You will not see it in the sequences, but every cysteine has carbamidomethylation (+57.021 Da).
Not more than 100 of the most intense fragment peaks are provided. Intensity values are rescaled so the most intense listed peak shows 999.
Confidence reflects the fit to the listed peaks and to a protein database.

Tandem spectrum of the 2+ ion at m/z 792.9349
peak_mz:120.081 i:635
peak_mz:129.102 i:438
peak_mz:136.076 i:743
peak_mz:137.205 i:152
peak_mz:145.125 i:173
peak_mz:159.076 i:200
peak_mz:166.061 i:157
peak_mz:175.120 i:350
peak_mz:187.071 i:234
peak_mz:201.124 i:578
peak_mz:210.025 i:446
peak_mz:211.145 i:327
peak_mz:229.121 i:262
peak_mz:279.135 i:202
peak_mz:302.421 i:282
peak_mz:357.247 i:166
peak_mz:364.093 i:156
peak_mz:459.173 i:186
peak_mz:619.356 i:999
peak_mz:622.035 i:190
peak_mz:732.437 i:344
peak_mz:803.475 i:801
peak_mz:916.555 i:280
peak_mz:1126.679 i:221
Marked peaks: Imm-Y 136.076, y1+ 175.120, a2+ 201.124, internal PL 211.145, b2+ 229.121, b4+ 459.173, y5+ 619.356, y6+ 732.437, y7+ 803.475, y8+ 916.555, y10+ 1126.679
Hits:
  VEDDPLLALPAYIR [99%]
Modifications: none; Backbone bonds with an ion: 7 of 13; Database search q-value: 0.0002; Precursor neutral mass: 1583.855 Da; Residues whose order the peaks leave open: V1-E2, P5-L6, P10-I13

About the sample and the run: Enzymatic digestion was performed using trypsin. MS used: Orbitrap Fusion. Peaks come from MaxQuant's processed lists, in which most multiply charged fragments are given as 1+.